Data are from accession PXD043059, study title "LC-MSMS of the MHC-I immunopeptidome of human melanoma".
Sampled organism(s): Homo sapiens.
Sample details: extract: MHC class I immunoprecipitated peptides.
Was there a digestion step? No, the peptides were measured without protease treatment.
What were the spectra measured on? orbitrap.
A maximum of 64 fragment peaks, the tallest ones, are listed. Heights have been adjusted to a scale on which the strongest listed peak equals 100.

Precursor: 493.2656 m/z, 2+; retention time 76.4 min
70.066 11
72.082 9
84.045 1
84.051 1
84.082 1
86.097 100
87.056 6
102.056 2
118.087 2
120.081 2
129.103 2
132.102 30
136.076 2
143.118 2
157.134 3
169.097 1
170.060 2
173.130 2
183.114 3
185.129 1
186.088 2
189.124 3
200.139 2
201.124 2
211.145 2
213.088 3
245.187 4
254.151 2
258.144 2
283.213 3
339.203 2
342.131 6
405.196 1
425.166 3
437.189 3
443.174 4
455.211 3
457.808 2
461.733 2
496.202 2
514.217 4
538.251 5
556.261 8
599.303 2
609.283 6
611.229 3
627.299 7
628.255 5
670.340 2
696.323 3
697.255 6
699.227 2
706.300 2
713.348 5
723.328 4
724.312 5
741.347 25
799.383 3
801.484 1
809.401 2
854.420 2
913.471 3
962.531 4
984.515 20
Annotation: 70.066: immonium P, 84.045: immonium E-H2O, 86.097: immonium L/I, 87.056: immonium N, 102.056: immonium E, 132.102: y1, 186.088: internal AN, 211.145: b2, 213.088: internal PD, 245.187: y2, 342.131: internal PDE, 455.211: b4, 514.217: internal PDETA, 538.251: b5-H2O, 556.261: b5, 599.303: a6, 609.283: b6-H2O, 627.299: b6, 628.255: internal PDETAN, 713.348: a7, 723.328: b7-H2O, 724.312: b7-NH3, 741.347: b7, 854.420: b8
Sequences that fit:
#1 LPDETANLL	very high
Modified residues: none
Molecular formula: C43H72N10O16
Bonds covered: 6 of 8
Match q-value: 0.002
Species: Homo sapiens